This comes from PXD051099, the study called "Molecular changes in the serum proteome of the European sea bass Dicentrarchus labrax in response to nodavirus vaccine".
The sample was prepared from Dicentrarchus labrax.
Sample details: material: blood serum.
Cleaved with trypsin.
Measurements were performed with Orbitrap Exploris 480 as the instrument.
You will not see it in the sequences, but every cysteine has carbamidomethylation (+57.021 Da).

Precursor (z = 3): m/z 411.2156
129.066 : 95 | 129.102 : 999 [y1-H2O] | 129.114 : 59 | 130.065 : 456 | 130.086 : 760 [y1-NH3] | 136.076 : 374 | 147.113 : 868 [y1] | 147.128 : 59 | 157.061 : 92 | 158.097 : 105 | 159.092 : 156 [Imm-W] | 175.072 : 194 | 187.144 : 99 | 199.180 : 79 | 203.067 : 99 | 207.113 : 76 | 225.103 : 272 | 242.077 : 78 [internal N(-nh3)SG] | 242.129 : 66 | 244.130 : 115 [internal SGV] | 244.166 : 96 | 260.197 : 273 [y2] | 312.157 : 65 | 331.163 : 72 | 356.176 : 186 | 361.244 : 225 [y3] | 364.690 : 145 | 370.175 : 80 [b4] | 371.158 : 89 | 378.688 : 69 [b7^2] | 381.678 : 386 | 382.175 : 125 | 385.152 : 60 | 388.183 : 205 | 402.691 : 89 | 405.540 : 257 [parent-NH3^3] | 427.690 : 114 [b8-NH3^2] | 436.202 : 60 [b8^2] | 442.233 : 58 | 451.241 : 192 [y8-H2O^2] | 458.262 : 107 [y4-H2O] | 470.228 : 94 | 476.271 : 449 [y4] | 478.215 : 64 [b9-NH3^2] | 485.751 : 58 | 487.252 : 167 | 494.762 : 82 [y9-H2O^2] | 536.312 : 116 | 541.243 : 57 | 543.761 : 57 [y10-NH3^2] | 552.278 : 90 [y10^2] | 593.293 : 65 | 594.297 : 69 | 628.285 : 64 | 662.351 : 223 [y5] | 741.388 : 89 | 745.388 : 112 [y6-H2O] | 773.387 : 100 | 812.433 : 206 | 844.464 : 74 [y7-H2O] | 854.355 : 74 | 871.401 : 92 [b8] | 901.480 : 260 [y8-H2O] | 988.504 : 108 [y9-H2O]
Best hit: KN(-nh3)SGVTWDTLK
Est. probability: 65%